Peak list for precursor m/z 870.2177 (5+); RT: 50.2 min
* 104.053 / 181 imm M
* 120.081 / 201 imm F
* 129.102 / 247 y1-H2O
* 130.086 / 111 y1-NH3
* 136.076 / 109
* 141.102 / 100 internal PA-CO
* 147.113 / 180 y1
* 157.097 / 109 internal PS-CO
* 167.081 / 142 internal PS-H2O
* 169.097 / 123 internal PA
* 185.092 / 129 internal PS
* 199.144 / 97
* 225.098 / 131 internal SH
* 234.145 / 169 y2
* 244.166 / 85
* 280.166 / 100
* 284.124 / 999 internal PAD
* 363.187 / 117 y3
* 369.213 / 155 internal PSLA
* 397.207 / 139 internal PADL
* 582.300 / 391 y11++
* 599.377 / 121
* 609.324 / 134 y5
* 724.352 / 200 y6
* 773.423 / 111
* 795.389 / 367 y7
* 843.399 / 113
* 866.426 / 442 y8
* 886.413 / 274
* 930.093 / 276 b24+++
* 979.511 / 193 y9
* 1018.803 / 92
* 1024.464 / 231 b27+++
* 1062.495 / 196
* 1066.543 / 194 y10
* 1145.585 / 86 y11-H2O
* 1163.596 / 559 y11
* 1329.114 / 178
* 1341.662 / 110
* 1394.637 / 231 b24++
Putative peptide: LKECCEKPLLEKSHCIAEVENDEM(ox)PADLPSLAADFVESK
Est. probability: 40%
Could also be: LKECCEKPLLEKSH(ox)CIAEVENDEMPADLPSLAADFVESK 30%; LKECCEKP(ox)LLEKSHCIAEVENDEMPADLPSLAADFVESK 20%
Same sequence; the site is what is uncertain.
Neutral mass: 4346.052 Da

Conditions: The study's record names Homo sapiens and Mycobacterium tuberculosis H37Rv. Conditions of this sample: material: exhaled breath condensate; extract: total protein, trypsin digest. Cleavage enzyme: trypsin. Instrument | Q Exactive HF-X.